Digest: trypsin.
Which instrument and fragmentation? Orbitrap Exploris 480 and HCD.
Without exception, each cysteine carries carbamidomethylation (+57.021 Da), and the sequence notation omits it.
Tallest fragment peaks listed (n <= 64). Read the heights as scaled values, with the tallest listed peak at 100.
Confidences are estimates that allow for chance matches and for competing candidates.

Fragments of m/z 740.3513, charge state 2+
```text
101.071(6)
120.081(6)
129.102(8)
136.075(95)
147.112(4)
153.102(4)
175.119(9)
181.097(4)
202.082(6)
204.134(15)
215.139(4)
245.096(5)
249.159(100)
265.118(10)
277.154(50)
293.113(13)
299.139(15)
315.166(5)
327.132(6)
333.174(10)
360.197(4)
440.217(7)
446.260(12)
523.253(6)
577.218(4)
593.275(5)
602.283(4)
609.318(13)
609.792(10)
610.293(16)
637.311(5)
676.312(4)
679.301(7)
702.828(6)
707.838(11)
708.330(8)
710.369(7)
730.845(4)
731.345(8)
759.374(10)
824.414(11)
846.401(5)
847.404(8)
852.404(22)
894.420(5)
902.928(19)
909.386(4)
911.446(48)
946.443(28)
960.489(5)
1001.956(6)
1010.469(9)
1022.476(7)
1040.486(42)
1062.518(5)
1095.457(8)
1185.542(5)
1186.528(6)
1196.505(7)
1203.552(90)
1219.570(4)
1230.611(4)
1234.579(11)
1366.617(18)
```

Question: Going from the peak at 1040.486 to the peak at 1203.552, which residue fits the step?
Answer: Delta = 163.066; match: tyrosine (Y) (residue mass 163.063).

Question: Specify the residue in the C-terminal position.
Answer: K, lysine.

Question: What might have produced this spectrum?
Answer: {"IYYESNTYLEGK": "very strong, 99%"}

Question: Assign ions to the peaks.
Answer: 147.112 (y1), 204.134 (y2), 333.174 (y3), 446.260 (y4), 609.318 (y5), 710.369 (y6), 824.414 (y7), 911.446 (y8), 1040.486 (y9), 1203.552 (y10), 602.283 (y10 2+), 1366.617 (y11), 277.154 (b2), 440.217 (b3), 129.102 (y1-H2O), 315.166 (y3-H2O), 894.420 (y8-NH3), 1022.476 (y9-H2O), 1185.542 (y10-H2O), 1186.528 (y10-NH3), 593.275 (y10-H2O 2+), 249.159 (a2), 731.345 (precursor-H2O 2+), 202.082 (SN internal), 265.118 (TY internal), 293.113 (YE internal), 299.139 (YY-CO internal), 327.132 (YY internal), 136.075 (immonium Y)

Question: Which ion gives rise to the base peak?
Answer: m/z 249.159 is labelled a2, which refers to the first 2 residues (IY), charge 1+, minus CO.

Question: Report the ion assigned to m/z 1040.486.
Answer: That's y9 at m/z 1040.486, in other words the last 9 residues (ESNTYLEGK), charge 1+.